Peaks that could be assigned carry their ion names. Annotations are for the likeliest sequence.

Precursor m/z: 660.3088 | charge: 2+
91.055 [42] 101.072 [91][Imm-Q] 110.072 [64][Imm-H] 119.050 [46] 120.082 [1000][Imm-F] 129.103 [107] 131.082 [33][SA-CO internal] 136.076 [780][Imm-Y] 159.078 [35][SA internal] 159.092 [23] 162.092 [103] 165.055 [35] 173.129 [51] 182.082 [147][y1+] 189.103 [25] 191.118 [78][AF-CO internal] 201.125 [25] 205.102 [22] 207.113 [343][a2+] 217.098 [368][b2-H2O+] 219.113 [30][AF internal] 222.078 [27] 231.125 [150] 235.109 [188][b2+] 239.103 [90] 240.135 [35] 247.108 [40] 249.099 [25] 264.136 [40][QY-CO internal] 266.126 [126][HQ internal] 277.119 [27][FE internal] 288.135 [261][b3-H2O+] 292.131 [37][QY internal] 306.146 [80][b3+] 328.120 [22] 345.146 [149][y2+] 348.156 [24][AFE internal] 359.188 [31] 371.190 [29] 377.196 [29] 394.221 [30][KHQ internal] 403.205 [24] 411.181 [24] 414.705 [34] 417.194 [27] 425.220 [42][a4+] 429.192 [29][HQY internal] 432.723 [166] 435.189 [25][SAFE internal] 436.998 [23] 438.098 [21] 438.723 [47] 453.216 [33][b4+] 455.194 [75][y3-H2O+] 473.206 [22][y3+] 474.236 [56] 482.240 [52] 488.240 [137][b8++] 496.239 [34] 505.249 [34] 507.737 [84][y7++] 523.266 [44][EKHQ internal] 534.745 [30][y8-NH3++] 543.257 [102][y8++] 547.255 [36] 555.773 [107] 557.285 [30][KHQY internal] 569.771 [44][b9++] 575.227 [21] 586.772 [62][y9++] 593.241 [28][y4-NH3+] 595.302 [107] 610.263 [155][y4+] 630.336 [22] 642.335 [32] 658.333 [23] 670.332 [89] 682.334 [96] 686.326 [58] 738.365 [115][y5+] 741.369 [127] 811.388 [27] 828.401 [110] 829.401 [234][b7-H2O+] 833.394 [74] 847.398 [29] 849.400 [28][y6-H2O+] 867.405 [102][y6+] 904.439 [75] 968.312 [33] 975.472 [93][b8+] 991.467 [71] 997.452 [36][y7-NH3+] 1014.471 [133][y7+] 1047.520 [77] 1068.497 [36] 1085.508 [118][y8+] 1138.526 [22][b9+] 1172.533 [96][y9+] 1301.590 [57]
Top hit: FSAFEKHQYY (confidence 99%)
Modifications: none
Calculated monoisotopic mass: 1318.5982 Da
Precursor mass error: +3.6 ppm
Bond coverage: 9 of 9
Protein match: General transcription factor IIF subunit 2 (GTF2F2, P13984)
Residues: 188-197
Taxon: Homo sapiens
Precursor neutral mass: 1318.603 Da
Stretches of unproven order: none

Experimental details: The sample derives from Homo sapiens. Sample conditions: extract: MHC class I immunoprecipitated peptides. Was there a digestion step? No, the peptides were measured without protease treatment. Instrument | orbitrap.